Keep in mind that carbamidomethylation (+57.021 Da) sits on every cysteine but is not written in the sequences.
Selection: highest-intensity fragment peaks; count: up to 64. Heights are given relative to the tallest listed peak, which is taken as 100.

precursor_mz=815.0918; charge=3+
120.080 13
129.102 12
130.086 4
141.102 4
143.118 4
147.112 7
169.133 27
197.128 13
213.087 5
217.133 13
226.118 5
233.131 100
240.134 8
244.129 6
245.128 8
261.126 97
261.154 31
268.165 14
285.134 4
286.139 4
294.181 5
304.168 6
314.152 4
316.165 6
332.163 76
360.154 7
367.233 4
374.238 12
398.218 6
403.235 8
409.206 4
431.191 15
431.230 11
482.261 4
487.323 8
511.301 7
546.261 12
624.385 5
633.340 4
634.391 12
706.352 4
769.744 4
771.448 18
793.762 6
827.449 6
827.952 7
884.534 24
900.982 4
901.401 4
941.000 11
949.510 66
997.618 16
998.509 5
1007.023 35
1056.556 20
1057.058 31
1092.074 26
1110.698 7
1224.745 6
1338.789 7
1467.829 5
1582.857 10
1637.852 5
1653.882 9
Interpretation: M[Oxidation]LAVDPFADENNLILHFLINK (99%)
Molecular formula: C112H175N27O32S | Share of listed intensity explained: 88% | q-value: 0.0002 | Order not shown by the fragments: M1-L2
What each peak is:
120.080 13 imm(F)
129.102 12 y1-H2O
130.086 4 y1-NH3
141.102 4 ?
143.118 4 ?
147.112 7 y1
169.133 27 ?
197.128 13 b2-CH4SO
213.087 5 int. DP
217.133 13 int. PF-CO
226.118 5 ?
233.131 100 a2
240.134 8 ?
244.129 6 y2-NH3
245.128 8 int. PF
261.126 97 b2
261.154 31 y2
268.165 14 b3-CH4SO
285.134 4 int. HF
286.139 4 int. AVD
294.181 5 ?
304.168 6 a3
314.152 4 b3-H2O
316.165 6 int. PFA
332.163 76 b3
360.154 7 int. DPF
367.233 4 b4-CH4SO
374.238 12 y3
398.218 6 int. LHF
403.235 8 a4
409.206 4 ?
431.191 15 int. DPFA
431.230 11 b4
482.261 4 b5-CH4SO
487.323 8 y4
511.301 7 int. ILHF
546.261 12 b5
624.385 5 ?
633.340 4 ?
634.391 12 y5
706.352 4 ?
769.744 4 ?
771.448 18 y6
793.762 6 precursor-CH4SO^3+
827.449 6 y14^2+
827.952 7 y14^2+ M+1
884.534 24 y7
900.982 4 y15^2+
901.401 4 ?
941.000 11 y16-NH3^2+
949.510 66 y16^2+
997.618 16 y8
998.509 5 y17-NH3^2+
1007.023 35 y17^2+
1056.556 20 y18^2+
1057.058 31 y18^2+ M+1
1092.074 26 ?
1110.698 7 y9
1224.745 6 y10
1338.789 7 y11
1467.829 5 y12
1582.857 10 y13
1637.852 5 ?
1653.882 9 y14

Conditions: In terms of species, the sample is from Nitrososphaera viennensis EN76. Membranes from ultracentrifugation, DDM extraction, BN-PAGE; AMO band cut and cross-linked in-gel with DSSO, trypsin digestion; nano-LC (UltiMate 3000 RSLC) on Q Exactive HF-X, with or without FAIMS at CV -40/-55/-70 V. Peptides were generated by digestion with trypsin. Which fragmentation method? HCD.